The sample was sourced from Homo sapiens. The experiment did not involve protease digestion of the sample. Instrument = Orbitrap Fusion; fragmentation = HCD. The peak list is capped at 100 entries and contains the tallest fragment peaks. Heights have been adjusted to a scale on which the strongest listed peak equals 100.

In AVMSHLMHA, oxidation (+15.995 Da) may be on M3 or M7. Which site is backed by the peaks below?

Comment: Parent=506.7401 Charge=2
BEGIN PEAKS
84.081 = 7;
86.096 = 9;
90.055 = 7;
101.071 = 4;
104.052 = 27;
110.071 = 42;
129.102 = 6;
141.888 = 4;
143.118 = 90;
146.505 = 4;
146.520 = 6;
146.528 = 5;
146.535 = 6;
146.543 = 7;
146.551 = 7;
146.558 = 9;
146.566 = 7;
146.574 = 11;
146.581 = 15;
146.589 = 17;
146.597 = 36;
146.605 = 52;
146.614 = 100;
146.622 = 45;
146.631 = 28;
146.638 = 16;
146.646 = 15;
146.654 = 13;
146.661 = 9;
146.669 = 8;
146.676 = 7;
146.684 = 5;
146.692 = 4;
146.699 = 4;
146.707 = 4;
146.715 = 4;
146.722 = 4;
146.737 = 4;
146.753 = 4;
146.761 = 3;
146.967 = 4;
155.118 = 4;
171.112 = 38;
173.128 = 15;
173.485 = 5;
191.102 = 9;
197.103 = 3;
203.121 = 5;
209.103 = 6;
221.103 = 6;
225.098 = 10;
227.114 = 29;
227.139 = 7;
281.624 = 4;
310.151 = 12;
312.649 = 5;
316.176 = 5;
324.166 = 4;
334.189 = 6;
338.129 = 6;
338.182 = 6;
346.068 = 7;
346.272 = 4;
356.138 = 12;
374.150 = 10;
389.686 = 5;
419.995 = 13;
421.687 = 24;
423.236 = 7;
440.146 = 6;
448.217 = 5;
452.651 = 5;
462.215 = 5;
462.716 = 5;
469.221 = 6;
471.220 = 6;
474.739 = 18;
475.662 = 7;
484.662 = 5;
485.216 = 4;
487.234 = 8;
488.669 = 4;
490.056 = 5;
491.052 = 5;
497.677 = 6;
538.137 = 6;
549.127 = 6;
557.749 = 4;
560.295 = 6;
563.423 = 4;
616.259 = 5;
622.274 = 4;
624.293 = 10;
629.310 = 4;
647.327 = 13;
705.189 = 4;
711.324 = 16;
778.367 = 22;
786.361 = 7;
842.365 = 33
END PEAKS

For y3 at 374.150, y5 at 624.293 and y6 at 711.324, M7 gives a match and placement on M3 gives none. The modified residue is M7: AVMSHLM(+15.99)HA.

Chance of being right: 0.99
Assigned peaks:
immonium L/I: 86.096
y1: 90.055
immonium M: 104.052
immonium H: 110.071
a2: 143.118
b2: 171.112
y2-18: 209.103
y2: 227.114
y3-64: 310.151
y5^2: 312.649
internal-SHL: 338.182
y3-18: 356.138
y3: 374.150
y7-64^2: 389.686
y7^2: 421.687
y4-64: 423.236
b8^2: 462.215
b8^2+i: 462.716
y4-18: 469.221
y8^2: 471.220
prec-64^2: 474.739
internal-SHLM(+15.99): 485.216
y4: 487.234
y5-64: 560.295
y5: 624.293
y6-64: 647.327
y6: 711.324
y7-64: 778.367
b7: 786.361
y7: 842.365